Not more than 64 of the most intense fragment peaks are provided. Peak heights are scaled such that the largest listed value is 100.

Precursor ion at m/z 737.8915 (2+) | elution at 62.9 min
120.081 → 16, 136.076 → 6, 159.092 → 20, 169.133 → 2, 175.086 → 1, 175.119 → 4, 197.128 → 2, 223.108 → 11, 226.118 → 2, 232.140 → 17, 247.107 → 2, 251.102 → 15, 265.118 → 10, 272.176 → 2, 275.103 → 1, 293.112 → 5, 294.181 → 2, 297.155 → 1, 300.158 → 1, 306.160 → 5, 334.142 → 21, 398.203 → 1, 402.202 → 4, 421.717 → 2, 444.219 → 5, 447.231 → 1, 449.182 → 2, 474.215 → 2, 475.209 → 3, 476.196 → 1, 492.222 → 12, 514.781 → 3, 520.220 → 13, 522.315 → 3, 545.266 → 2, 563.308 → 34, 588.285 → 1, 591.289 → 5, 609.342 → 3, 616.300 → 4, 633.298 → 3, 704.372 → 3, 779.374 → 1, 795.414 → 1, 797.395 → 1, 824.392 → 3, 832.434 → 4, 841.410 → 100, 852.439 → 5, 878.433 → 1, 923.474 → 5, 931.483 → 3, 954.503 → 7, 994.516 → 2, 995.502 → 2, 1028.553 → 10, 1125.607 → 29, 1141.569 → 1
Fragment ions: 136.076 = immonium Y, 175.119 = y(1), 223.108 = a(2), 251.102 = b(2), 294.181 = int. VPP, 300.158 = int. IGE, 306.160 = y(2), 514.781 = y(9)^2+, 563.308 = y(10)^2+, 591.289 = y(5), 704.372 = y(6), 832.434 = y(7), 1028.553 = y(9), 1125.607 = y(10)
Peptide: SYVPPVQIGEVMR, probability 0.99
Modifications: none
Calculated monoisotopic mass: 1473.7650 Da
Explained intensity: 31%
Protein match: Dehydrogenase FUB6 (SMACR_08726, A0A8S8ZAX0)
Position in protein: 71-83
Neutral mass: 1473.768 Da
Probable second peptide in the scan: ADFWIPQATPDGR, charge 2, m/z 737.36; its peaks: 232.140 = y(2), 444.219 = y(4), 520.220 = b(4), 545.266 = y(5), 616.300 = y(6), 633.298 = b(5), 841.410 = y(8), 954.503 = y(9)

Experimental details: Sample organism: Sordaria macrospora. Sample details: strain: R19027 (wild type); genotype: wild type; genome: PRJNA391581; material: mycelium; time: 7 days; medium: BMM liquid medium; method: trypsin digestion, pH 8. Digestion of the proteins employed trypsin.